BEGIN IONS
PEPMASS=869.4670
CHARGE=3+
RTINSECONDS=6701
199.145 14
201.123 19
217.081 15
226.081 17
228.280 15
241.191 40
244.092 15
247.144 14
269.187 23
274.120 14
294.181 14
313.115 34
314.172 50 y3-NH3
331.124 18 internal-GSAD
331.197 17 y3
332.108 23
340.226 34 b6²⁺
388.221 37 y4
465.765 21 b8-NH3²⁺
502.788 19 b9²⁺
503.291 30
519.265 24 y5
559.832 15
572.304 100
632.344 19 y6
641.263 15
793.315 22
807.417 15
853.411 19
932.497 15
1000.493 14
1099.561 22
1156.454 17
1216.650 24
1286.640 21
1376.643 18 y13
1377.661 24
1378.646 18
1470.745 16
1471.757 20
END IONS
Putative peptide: K[Carbamidomethyl]PVALLMHGLLGSADDWLLMGPSK (long shot); alternatively KPVALLMH[Carbamidomethyl]GLLGSADDWLLMGPSK (long shot)
Measured neutral mass: 2605.379 Da

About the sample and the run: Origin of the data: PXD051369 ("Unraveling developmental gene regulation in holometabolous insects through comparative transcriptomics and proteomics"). Sample origin: Bombyx mori. The sample: material: whole animal; time: egg, freshly laid (white); stage: egg. Digestion: trypsin. For these measurements the instrument was Orbitrap Exploris 480 and fragmentation was done by HCD.